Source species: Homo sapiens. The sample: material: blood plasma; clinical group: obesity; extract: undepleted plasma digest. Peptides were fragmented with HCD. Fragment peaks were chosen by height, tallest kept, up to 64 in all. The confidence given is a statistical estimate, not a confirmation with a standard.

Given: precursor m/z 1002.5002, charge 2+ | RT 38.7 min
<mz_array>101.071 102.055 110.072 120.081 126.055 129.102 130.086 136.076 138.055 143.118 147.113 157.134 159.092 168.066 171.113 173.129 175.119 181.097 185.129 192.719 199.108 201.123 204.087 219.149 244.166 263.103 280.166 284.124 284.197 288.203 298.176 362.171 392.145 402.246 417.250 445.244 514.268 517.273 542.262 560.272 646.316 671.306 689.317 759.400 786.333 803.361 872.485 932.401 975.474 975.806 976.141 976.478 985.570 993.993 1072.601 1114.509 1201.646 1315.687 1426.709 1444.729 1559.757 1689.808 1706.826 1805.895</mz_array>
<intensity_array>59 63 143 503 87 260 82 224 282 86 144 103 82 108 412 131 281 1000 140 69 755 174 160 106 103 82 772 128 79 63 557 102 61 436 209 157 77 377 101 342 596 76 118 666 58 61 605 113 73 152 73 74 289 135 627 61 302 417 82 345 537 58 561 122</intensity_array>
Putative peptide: PTVFDENESLLLEDNIR
ID confidence: 0.99
Next best: -
Modified residues: none
Chemical formula: C87H138N22O32
Explained intensity: 81%
Cleavages seen: 15 of 16
Organism: Homo sapiens
Order not fixed by the main ion series: P1-T2
Peaks accounted for: imm E (102.055); imm F (120.081); a2 (171.113); internal TV-CO (173.129); y1 (175.119); b2-H2O (181.097); b2 (199.108); internal TV (201.123); internal FD (263.103); b3-H2O (280.166); y2 (288.203); b3 (298.176); internal VFD (362.171); internal FDE (392.145); y3 (402.246); a4 (417.250); b4 (445.244); y4 (517.273); b5-H2O (542.262); b5 (560.272); y5 (646.316); b6-H2O (671.306); b6 (689.317); y6 (759.400); b7-NH3 (786.333); b7 (803.361); y7 (872.485); b8 (932.401); y8 (985.570); precursor-NH3^2+ (993.993); y9 (1072.601); b10-H2O (1114.509); y10 (1201.646); y11 (1315.687); y12-H2O (1426.709); y12 (1444.729); y13 (1559.757); y14-NH3 (1689.808); y14 (1706.826); y15 (1805.895)